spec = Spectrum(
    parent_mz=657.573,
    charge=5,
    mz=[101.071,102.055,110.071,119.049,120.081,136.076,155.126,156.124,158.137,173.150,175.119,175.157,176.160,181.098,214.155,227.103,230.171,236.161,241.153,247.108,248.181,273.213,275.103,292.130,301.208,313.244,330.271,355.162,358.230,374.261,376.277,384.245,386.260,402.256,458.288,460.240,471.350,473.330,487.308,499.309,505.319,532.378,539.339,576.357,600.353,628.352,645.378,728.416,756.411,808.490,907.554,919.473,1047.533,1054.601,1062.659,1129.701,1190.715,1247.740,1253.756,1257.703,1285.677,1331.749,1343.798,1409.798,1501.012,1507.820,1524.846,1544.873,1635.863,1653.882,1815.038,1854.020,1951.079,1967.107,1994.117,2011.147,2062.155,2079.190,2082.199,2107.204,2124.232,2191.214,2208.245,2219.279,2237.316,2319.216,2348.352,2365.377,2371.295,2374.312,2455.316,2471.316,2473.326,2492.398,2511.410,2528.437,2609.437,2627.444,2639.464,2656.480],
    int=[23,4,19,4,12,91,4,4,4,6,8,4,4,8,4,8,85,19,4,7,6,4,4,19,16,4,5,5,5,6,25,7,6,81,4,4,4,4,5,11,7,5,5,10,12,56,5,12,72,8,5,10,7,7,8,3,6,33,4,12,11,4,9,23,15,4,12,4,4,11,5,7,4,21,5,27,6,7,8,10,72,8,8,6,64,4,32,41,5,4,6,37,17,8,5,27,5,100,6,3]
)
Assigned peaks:
y1 +K(tmt)	376.277
y2 +E	505.319
y3 +A	576.357
y5 +K(tmt)E	1062.659
y6 +Q	1190.715
y7 +G	1247.740
y9 +NY	1524.846
y10 +E	1653.882
y11 +K(tmt)	2011.147
y12 +L	2124.232
y13 +I	2237.316
y14 +Q	2365.377
y15 +Y	2528.437
y16 +Q	2656.480
b1 +(tmt)-A	301.208
b2 +T	402.256
b3 +P	499.309
b4 +E	628.352
b5 +Q	756.411
b6 +Y	919.473
b7 +Q	1047.533
y2-H2O	487.308
y9-NH3	1507.820
y11-NH3	1994.117
y12-NH3	2107.204
y14-NH3	2348.352
y15-NH3	2511.410
y16-NH3	2639.464
b2-H2O	384.245
a1	273.213
a2	374.261
a4	600.353
a5	728.416
int PE	227.103
int QY	292.130
int PEQ	355.162
int LK(tmt)	471.350
imm Q	101.071
imm E	102.055
imm Y	136.076
intact tag	230.171
Top candidate: (tmt)-ATPEQYQILK(tmt)ENYGQK(tmt)EAEK(tmt)
Conf.: secure
Matched intensity: 64%
Cleavages seen: 17 of 19
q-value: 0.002
Measured neutral mass: 3282.829 Da
Residues the ladder does not order: N12-Y13, K16-E17

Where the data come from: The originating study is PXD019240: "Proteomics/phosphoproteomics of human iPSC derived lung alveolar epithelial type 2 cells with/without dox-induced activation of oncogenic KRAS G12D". Organism(s): Homo sapiens. The sample: strain: iPSC line with NKX2-1 GFP and SFTPC tdTomato reporters; material: iPSC-derived alveolar epithelial type 2 cells; genotype: doxycycline-inducible KRAS G12D in AAVS1; extract: whole proteome; tmt mix: doxycycline vs vehicle. Protein cleavage by trypsin. Acquisition instrument: Q Exactive HF-X. Fragment m/z values are singly charged equivalents where a charge could be assigned, and as recorded otherwise.